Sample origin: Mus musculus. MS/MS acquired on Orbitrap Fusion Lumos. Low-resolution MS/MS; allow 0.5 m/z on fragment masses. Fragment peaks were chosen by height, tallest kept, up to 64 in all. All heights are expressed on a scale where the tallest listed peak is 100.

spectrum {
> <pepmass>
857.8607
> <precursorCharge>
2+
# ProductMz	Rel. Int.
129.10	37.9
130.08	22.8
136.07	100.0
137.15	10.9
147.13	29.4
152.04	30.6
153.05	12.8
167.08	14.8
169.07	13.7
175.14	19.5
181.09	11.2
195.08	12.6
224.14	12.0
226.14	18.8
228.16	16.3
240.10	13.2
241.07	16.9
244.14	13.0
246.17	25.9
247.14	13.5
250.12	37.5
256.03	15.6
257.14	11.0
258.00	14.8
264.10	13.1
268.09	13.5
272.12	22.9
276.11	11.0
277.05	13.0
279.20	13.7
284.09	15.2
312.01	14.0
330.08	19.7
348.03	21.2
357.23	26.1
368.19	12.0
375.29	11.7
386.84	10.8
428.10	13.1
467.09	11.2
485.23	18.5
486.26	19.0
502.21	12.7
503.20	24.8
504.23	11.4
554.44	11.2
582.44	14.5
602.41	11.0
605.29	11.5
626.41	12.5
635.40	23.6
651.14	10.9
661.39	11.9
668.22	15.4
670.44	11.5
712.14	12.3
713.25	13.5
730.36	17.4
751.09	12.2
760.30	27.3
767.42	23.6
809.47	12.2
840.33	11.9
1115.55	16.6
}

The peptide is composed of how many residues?
14 amino acid residues.

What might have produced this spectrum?
  T[+79.9663]PS[+79.9663]PGEQQQVQEVK (0.99)

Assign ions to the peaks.
147.13 -> y1, 246.17 -> y2, 375.29 -> y3, 503.20 -> y4, 602.41 -> y5, 730.36 -> y6, 1115.55 -> y9, 635.40 -> y11^2+, 767.42 -> y13^2+, 279.20 -> b2, 129.10 -> y1-18, 228.16 -> y2-18, 357.23 -> y3-18, 486.26 -> y4-17, 181.09 -> b2-98, 348.03 -> b3-98, 428.10 -> b3-18, 502.21 -> b5-98